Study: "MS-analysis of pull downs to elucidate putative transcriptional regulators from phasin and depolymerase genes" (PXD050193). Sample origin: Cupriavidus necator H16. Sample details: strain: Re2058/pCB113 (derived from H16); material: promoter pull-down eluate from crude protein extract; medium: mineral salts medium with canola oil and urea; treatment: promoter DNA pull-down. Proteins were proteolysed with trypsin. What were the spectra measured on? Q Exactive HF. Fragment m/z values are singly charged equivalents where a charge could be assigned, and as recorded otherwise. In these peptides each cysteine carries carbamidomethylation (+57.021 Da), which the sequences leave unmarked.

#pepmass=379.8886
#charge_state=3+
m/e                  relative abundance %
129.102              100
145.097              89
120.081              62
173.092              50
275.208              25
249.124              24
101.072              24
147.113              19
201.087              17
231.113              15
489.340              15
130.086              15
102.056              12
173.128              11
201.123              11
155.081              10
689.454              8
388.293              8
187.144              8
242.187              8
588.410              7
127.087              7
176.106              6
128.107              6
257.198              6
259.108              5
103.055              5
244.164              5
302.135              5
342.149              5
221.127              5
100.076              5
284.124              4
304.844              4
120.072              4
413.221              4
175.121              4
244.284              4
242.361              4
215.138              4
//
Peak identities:
y1 147.113
y2 275.208
y3 388.293
y4 489.340
y5 588.410
y6 689.454
b2 173.092
b3 302.135
y1-H2O 129.102
y1-NH3 130.086
y2-H2O 257.198
b2-H2O 155.081
b3-H2O 284.124
a2 145.097
internal-TV-CO 173.128
internal-TL-CO 187.144
internal-AE 201.087
internal-TV 201.123
internal-TL 215.138
internal-FT-CO 221.127
internal-FT-H2O 231.113
internal-LK 242.187
internal-FT 249.124
E immonium 102.056
F immonium 120.081
Possible peptides:
* TAEFTVTLKK [99%]
Theoretical neutral mass: 1136.6441 Da | Share of listed intensity explained: 85% | Bonds covered: 8 of 9 | Source protein: Trigger factor (tig, Q0KBK5) | Order not shown by the fragments: T1-A2